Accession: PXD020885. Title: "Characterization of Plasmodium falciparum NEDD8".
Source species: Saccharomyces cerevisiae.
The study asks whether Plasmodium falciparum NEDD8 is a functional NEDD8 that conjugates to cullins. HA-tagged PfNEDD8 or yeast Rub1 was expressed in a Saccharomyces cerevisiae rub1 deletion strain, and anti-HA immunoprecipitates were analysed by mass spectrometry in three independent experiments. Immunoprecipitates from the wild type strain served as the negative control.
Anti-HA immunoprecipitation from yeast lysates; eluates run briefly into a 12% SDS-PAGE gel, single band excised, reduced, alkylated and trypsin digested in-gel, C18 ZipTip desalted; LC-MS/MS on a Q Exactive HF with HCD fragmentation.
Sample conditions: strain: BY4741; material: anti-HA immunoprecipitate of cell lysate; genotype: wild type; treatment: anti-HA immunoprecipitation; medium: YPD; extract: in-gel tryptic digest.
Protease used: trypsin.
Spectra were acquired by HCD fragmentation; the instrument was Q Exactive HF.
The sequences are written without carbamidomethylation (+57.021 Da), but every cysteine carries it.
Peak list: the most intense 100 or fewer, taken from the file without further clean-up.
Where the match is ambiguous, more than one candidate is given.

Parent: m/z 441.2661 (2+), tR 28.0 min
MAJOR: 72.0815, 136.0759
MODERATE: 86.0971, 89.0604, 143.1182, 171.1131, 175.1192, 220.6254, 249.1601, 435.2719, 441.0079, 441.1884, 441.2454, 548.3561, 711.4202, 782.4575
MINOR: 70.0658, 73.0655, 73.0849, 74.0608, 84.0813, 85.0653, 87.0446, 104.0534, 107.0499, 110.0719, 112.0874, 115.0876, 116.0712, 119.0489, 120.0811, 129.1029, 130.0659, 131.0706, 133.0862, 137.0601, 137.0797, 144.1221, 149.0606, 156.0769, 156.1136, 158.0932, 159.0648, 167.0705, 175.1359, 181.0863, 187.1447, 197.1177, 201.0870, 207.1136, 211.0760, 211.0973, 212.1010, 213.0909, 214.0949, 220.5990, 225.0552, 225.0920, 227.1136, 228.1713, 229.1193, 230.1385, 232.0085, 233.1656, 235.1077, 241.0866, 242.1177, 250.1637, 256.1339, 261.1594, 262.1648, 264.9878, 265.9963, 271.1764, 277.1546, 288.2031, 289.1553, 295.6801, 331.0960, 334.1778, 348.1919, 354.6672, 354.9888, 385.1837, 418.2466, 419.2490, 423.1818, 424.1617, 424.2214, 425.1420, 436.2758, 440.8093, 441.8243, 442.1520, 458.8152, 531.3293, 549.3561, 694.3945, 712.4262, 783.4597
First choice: GLYILFR
Match confidence: leaning, 80%
Alternative assignments: GLYIFLR, doubtful, 5%
Two adjacent residues could be the other way round.
Precursor neutral mass: 880.518 Da
Peak labels (first sequence):
175.1192: y1+
435.2719: y3+
548.3561: y4+
711.4202: y5+
171.1131: b2+
334.1778: b3+
158.0932: y1-NH3+
418.2466: y3-NH3+
531.3293: y4-NH3+
694.3945: y5-NH3+
143.1182: a2+
233.1656: int(LF-CO)
249.1601: int(LY-CO)
261.1594: int(LF)
277.1546: int(LY)
86.0971: immonium L/I
112.0874: immonium R-NH3
120.0811: immonium F
136.0759: immonium Y
137.0797: immonium Y isotope
144.1221: a2+ isotope
250.1637: int(LY-CO) isotope
262.1648: int(LF) isotope
419.2490: y3-NH3+ isotope
436.2758: y3+ isotope
549.3561: y4+ isotope
712.4262: y5+ isotope